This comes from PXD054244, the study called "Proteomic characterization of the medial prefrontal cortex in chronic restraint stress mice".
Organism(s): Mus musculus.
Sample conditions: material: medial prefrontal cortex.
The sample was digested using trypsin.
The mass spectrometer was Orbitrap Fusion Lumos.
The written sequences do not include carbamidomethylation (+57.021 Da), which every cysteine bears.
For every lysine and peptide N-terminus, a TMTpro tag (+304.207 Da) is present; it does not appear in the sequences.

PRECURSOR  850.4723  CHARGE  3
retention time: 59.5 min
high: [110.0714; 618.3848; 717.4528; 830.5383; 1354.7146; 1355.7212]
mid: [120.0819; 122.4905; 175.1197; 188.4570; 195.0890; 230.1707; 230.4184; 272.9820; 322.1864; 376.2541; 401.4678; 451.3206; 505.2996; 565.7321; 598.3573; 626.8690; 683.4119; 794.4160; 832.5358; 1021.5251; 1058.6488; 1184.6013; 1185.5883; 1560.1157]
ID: AEIVLLDHGLYQVLTEEFR
Chance of being right: 0.99
Modifications: only the fixed ones
Molecular formula: C111[13C]7H186N26[15N]2O34
Monoisotopic mass: 2548.3862 Da
Precursor mass error: +3.5 ppm
Share of listed intensity explained: 79%
Bonds covered: 13 of 18
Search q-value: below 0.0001
Observed mass: 2548.395 Da
Order taken from the database: L6-D7, Q12-V13, L14-E17
Fragment ions: 175.1197 (y1); 322.1864 (y2); 794.4160 (y6); 1021.5251 (y8); 1184.6013 (y9); 1354.7146 (y11); 376.2541 (b1); 505.2996 (b2); 618.3848 (b3); 717.4528 (b4); 830.5383 (b5); 1058.6488 (b7); 598.3573 (b8++); 626.8690 (b9++); 683.4119 (b10++); 195.0890 (HG internal); 110.0714 (Imm-H); 120.0819 (Imm-F); 1355.7212 (y11 iso1)